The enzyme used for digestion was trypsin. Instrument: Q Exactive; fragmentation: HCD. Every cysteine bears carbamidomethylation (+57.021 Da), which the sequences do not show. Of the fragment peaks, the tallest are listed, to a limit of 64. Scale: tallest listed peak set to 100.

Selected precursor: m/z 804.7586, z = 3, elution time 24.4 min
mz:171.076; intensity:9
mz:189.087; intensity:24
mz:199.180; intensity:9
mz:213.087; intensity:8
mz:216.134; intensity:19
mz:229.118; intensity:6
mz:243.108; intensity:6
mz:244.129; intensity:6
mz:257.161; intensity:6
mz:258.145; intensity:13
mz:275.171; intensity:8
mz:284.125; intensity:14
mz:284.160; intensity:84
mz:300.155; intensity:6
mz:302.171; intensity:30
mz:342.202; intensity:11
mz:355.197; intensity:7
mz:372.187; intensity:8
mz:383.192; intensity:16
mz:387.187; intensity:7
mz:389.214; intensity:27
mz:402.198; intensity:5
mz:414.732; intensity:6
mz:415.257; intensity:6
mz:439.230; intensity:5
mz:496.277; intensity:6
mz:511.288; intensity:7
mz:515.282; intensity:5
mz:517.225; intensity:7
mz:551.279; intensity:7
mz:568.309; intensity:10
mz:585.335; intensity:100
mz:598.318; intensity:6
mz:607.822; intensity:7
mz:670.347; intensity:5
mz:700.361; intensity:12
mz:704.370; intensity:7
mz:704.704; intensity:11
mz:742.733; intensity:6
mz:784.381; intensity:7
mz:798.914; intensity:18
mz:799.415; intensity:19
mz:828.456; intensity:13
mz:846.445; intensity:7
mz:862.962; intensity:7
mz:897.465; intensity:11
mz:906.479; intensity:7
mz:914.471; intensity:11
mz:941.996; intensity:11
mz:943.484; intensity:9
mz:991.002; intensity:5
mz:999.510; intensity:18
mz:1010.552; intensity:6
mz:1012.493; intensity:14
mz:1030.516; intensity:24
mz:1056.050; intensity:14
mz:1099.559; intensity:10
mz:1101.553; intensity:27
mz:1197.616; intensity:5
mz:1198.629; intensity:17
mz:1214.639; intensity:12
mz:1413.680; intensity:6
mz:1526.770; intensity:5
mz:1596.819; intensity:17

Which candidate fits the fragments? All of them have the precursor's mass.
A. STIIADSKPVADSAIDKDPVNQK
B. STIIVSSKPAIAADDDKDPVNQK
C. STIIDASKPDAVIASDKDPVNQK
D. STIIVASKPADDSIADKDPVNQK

Option C.

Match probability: 0.99
Fragment annotation: 585.34 (y5+), 284.16 (b3-H2O+), 302.17 (b3+), 389.21 (y3+), 1101.55 (y10+), 189.09 (b2+), 1030.52 (y9+), 799.42 (b8-NH3+), 216.13 (int SK), 999.51 (y19++), 798.91 (y15++), 1596.82 (y15+), 1198.63 (b12+), 383.19 (int PDAV), 284.13 (int PDA), 1056.05 (y20++), 258.15 (y2-NH3+), 828.46 (y7+), 1214.64 (y11+), 700.36 (y6+), 942.00 (y18++), 914.47 (b18++), 897.47 (y17-H2O++), 342.20 (int IID), 704.70 (y20+++ M+1), 568.31 (y5-NH3+), 1099.56 (b11+), 943.48 (y8+), 171.08 (b2-H2O+), 275.17 (y2+), 372.19 (y3-NH3+), 213.09 (int PD), 906.48 (y17++), 704.37 (y20+++), 607.82 (y11++), 387.19 (int IDAS), 862.96 (y16++), 551.28 (y10++), 229.12 (int ID), 244.13 (int DK), 257.16 (y2-H2O+), 300.16 (int IDA), 496.28 (int PDAVI), 414.73 (y7++), 415.26 (b4+), 243.11 (int NQ), 439.23 (int PVNQ), 991.00 (y19-NH3++), 402.20 (int DASK), 1197.62 (y11-NH3+)